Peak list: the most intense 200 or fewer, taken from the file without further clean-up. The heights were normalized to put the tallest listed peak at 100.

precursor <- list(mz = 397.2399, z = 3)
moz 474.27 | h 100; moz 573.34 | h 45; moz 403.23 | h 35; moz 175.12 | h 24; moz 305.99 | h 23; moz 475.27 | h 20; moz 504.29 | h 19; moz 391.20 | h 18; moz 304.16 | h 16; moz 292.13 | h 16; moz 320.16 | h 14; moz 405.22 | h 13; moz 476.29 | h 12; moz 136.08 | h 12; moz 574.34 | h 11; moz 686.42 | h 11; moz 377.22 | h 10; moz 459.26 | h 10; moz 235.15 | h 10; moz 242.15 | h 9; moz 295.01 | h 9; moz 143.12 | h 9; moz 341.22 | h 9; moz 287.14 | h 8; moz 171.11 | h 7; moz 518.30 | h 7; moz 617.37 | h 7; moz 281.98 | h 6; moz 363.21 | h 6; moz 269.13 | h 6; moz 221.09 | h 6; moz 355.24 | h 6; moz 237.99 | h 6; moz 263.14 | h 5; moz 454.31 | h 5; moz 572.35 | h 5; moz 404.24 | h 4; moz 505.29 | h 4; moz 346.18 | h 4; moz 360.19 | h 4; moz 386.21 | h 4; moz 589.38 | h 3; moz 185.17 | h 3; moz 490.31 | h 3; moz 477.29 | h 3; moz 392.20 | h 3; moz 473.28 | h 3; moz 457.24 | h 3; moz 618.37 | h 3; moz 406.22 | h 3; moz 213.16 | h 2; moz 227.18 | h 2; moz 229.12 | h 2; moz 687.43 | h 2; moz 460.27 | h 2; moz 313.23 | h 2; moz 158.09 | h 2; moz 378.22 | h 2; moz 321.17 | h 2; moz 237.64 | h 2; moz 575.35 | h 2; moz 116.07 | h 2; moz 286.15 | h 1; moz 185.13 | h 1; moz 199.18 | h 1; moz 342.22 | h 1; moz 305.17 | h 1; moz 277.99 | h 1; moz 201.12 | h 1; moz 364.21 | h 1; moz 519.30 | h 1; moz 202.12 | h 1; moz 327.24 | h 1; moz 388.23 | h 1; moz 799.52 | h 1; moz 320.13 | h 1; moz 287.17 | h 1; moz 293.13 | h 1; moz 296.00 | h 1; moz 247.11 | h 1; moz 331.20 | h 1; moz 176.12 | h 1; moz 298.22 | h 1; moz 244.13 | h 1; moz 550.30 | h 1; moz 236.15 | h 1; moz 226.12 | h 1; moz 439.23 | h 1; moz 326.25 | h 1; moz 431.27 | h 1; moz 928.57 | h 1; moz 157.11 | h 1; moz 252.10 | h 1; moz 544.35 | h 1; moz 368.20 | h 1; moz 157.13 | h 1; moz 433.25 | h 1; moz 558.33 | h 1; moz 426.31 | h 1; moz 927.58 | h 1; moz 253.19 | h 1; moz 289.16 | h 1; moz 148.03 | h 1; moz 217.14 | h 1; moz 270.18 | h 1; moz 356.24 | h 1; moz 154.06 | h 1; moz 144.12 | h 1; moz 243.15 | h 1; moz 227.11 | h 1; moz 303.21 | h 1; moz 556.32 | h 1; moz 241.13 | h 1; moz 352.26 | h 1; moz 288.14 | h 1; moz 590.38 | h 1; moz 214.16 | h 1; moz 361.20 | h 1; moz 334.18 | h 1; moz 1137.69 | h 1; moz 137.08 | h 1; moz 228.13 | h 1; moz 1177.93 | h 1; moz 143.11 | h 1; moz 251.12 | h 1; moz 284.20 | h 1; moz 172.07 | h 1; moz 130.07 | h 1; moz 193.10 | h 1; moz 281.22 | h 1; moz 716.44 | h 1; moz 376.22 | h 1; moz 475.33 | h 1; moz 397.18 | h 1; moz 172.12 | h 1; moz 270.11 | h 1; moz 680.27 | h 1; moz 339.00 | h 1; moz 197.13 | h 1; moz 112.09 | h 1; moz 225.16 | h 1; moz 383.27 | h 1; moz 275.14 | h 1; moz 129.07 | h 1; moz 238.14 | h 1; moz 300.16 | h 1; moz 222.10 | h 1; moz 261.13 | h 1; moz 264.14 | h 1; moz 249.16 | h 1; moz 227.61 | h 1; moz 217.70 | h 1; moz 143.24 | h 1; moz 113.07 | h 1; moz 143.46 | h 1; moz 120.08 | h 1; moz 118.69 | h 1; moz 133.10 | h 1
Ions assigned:
175.12: y1 +R
304.16: y2 +E
403.23: y3 +V
202.12: y3(2+)
474.27: y4 +A
237.64: y4(2+)
573.34: y5 +V
686.42: y6 +L
799.52: y7 +I
263.14: b2 +VY
320.16: b3 +G
391.20: b4 +A
504.29: b5 +I
617.37: b6 +L
716.44: b7 +V
157.11: y1-H2O
158.09: y1-NH3
286.15: y2-H2O
287.14: y2-NH3
386.21: y3-NH3
457.24: y4-NH3
235.15: a2
363.21: a4
476.29: a5
589.38: a6
129.07: internal-GA
143.12: internal-VA-CO
157.13: internal-AI-CO
171.11: internal-VA
185.13: internal-AI
185.17: internal-LV-CO
193.10: internal-YG-CO
199.18: internal-IL-CO
201.12: internal-VE-CO
213.16: internal-LV
221.09: internal-YG
227.18: internal-IL
229.12: internal-VE
242.15: internal-GAI
270.18: internal-VAV
284.20: internal-LVA
292.13: internal-YGA
298.22: internal-AIL
300.16: internal-AVE
326.25: internal-ILV
355.24: internal-GAIL
383.27: internal-LVAV
405.22: internal-YGAI
112.09: R-NH3 immonium
136.08: Y immonium
137.08: Y immonium iso1
144.12: internal-VA-CO iso1
172.12: internal-VA iso1
176.12: y1 iso1
222.10: internal-YG iso1
236.15: a2 iso1
238.14: y4(2+) iso1
243.15: internal-GAI iso1
288.14: y2-NH3 iso1
293.13: internal-YGA iso1
305.17: y2 iso1
321.17: b3 iso1
356.24: internal-GAIL iso1
364.21: a4 iso1
392.20: b4 iso1
404.24: y3 iso1
406.22: internal-YGAI iso1
475.27: y4 iso1
477.29: a5 iso1
505.29: b5 iso1
574.34: y5 iso1
575.35: y5 iso2
590.38: a6 iso1
618.37: b6 iso1
687.43: y6 iso1
Call: VYGAILVAVER 99%
Calculated mass: 1188.6867 Da
Precursor mass error: +9.4 ppm
Matched intensity: 77%
Cleavages seen: 9 of 10
Protein: TAF6-like RNA polymerase II p300/CBP-associated factor-associated factor 65 kDa subunit 6L (TAF6L, Q9Y6J9)
Location: 358-368
Order not shown by the fragments: V1-Y2

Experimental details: Sample source (organism): Homo sapiens. Enzyme: trypsin. Fragmentation = HCD.